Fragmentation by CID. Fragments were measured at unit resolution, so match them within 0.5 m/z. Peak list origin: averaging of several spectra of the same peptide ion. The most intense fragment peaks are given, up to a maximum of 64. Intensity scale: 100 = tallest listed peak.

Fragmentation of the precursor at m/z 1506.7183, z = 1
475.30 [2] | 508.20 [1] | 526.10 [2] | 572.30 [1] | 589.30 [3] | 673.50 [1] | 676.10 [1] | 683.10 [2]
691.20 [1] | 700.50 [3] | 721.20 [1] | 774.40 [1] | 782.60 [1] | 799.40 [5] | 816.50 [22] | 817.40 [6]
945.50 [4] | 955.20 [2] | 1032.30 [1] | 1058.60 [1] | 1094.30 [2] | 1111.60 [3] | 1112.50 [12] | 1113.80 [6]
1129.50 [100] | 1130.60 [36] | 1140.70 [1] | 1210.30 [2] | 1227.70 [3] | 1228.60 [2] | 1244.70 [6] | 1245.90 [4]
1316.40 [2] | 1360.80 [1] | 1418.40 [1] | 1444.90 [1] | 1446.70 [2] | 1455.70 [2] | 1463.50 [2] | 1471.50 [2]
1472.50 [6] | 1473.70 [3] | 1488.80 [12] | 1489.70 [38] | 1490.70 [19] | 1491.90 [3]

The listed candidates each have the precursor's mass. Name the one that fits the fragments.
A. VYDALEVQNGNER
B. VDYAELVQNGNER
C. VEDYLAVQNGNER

Choose A, VYDALEVQNGNER.

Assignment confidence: high
Peak annotations:
y4	475.30
y7	816.50
y7 13C	817.40
y8	945.50
y10-17	1112.50
y10	1129.50
y10 13C	1130.60
y11	1244.70
precursor-18	1488.80
precursor-17	1489.70